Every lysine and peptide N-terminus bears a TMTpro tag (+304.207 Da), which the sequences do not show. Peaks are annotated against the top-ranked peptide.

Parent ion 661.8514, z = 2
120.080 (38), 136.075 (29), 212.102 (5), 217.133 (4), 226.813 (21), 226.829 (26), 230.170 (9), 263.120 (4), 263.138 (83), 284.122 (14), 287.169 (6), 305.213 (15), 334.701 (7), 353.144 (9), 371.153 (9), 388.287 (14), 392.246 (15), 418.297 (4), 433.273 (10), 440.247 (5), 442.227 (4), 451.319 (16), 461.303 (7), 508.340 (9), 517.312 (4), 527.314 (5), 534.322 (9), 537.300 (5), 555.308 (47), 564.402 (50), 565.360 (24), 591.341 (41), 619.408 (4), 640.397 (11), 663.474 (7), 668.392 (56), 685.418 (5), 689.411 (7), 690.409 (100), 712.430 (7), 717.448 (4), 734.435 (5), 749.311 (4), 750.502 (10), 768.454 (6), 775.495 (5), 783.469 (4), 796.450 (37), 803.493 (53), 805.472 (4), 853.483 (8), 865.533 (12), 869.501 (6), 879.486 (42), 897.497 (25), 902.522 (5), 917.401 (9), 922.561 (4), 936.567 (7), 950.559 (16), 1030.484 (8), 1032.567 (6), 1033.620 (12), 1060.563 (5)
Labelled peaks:
y2 +PF	263.138
b1 +S	392.246
b2 +Y	555.308
b3 +L	668.392
b4 +Q	796.450
b5 +T	897.497
b6 +Y	1060.563
b2-H2O	537.300
b5-H2O	879.486
a2	527.314
a3	640.397
a4	768.454
a5	869.501
a6	1032.567
imm(F)	120.080
imm(Y)	136.075
intact tag	305.213
Potential peptides:
#1 SYLQTYPF, 0.98
PTMs: only the fixed ones | Precursor neutral mass: 1321.688 Da | Specificity: one end was not made by the enzyme | Order not shown by the fragments: P7-F8

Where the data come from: Peptides were generated by digestion with trypsin. Spectra were acquired on Orbitrap Fusion Lumos.